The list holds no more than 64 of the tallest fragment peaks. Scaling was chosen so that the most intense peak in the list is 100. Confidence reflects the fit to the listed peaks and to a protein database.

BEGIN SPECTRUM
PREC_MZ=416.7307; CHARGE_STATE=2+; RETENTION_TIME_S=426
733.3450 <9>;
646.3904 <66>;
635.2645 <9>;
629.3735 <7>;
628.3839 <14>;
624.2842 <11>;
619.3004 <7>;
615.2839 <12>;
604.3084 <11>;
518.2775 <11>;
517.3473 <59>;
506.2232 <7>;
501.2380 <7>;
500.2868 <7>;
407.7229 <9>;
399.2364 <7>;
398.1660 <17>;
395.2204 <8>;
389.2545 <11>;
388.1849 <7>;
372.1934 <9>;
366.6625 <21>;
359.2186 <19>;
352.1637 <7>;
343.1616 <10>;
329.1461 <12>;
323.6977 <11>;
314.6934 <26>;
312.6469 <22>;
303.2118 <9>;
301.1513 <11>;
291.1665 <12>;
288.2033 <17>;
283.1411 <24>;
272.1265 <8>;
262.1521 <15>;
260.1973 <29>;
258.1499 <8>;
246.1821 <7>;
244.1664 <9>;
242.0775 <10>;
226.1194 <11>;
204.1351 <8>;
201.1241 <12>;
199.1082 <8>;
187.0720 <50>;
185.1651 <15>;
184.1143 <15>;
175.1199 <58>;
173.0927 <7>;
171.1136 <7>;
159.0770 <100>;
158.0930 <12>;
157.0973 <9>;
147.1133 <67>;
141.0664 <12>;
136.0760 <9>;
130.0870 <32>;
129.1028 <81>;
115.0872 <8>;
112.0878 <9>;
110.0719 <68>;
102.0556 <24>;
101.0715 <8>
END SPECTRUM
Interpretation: EGEKNKK (prob. 0.70); alternatively GEEKNKK (prob. 0.15); alternatively EGRETLK (prob. 0.10)
Measured neutral mass: 831.447 Da
Annotated peaks, assuming the first:
159.08: a2
129.10: y1-H2O
147.11: y1
646.39: y5
517.35: y4
187.07: b2
130.09: y1-NH3
314.69: y5-H2O(2+)
102.06: a1
628.38: y5-H2O
323.70: y5(2+)
389.25: y3
407.72: precursor-H2O(2+)
500.29: internal-EKNK

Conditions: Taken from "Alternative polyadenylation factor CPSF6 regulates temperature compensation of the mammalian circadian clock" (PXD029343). Derived from Homo sapiens. The study asks how knockdown of the polyadenylation factor CPSF6 alters temperature compensation of the circadian clock in human U-2 OS cells. Control (non-silencing shRNA) and CPSF6 knockdown cells were grown at 32, 37 and 39 °C in four replicates each. Proteomes were compared alongside 3′-end RNA-seq. Sample details: strain: U-2 OS; material: cells. The protease used was trypsin. Acquisition: HCD on Q Exactive HF.